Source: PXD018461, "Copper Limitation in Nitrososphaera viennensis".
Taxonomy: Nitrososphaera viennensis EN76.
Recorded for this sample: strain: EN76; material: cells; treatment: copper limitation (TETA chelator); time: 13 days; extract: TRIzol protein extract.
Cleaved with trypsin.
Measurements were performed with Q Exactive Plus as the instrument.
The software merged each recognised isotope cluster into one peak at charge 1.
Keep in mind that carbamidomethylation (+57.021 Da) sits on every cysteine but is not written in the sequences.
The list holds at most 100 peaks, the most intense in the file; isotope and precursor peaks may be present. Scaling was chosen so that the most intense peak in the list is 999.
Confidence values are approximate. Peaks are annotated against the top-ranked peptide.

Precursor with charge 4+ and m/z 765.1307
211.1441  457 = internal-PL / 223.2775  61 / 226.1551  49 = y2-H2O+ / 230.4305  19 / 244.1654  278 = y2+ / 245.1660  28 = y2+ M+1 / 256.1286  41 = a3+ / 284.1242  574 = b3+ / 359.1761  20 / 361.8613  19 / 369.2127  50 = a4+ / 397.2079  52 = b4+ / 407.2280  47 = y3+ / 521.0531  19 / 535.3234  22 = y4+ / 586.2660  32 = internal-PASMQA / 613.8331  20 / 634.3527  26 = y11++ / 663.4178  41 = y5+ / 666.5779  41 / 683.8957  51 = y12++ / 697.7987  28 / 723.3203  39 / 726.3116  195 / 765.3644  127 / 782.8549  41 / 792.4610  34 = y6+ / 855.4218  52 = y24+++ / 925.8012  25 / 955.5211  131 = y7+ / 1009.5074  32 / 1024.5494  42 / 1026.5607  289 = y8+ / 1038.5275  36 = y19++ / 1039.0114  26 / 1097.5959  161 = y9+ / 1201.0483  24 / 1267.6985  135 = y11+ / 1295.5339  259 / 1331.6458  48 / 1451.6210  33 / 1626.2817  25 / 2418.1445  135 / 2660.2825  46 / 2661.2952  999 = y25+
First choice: DAPLPASMQAHEEAAGDVGLAAYEKKYPK
Match confidence: near certain
Modified residues: none | Molecular formula: C135H209N35O44S | Calculated mass: 3056.4913 Da | Bond coverage: 14 of 28 | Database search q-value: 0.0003 | From protein: Uncharacterized protein (NVIE_010650, A0A060HNZ6) | Neutral mass: 3056.494 Da